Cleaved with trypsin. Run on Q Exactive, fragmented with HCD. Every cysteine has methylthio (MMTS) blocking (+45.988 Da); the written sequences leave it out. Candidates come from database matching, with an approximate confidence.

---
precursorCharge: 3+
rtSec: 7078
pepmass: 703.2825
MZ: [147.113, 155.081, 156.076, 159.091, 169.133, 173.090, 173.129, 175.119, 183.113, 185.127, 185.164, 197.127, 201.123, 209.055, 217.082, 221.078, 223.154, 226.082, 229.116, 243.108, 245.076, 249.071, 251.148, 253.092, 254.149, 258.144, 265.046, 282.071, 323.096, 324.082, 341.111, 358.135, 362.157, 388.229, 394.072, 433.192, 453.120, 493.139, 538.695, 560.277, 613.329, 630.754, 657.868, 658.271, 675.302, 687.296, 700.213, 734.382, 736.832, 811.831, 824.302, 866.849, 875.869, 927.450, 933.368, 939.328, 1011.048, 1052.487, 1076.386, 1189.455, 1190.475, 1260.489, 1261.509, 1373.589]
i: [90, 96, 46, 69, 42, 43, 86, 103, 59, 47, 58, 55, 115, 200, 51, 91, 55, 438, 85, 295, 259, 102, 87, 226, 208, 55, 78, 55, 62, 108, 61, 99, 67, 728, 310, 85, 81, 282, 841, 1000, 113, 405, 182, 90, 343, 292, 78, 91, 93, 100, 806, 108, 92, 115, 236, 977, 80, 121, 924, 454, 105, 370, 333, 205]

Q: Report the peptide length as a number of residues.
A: 18 amino acid residues.

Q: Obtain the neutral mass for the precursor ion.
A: Using (m/z − 1.00728) × 3, the mass is 2106.826 Da.

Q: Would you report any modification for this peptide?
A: Yes, it is modified: deamidation on N13.

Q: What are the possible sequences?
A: NQDECVIALHDCN[+0.9840]GDVNR
How sure: secure

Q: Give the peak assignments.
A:
| m/z | ion |
|---|---|
| 175.119 | y1 |
| 185.127 | internal-IA |
| 217.082 | internal-DE-CO |
| 221.078 | internal-CV-CO |
| 223.154 | internal-LH-CO |
| 226.082 | b2-NH3 |
| 243.108 | b2 |
| 245.076 | internal-DE |
| 249.071 | internal-CV |
| 251.148 | internal-LH |
| 253.092 | internal-HD |
| 341.111 | b3-NH3 |
| 358.135 | b3 |
| 362.157 | internal-CVI |
| 388.229 | y3 |
| 394.072 | internal-DEC |
| 433.192 | internal-CVIA |
| 493.139 | internal-DECV |
| 538.695 | y9²⁺ |
| 560.277 | y5 |
| 630.754 | y11²⁺ |
| 658.271 | y6-NH3 |
| 675.302 | y6 |
| 687.296 | y12²⁺ |
| 736.832 | y13²⁺ |
| 824.302 | y7 |
| 866.849 | y15-H2O²⁺ |
| 933.368 | y16²⁺ |
| 939.328 | y8 |
| 1076.386 | y9 |
| 1189.455 | y10 |
| 1260.489 | y11 |
| 1373.589 | y12 |

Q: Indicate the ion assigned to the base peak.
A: m/z 560.277 is labelled y5, which refers to the last 5 residues (GDVNR), charge 1+.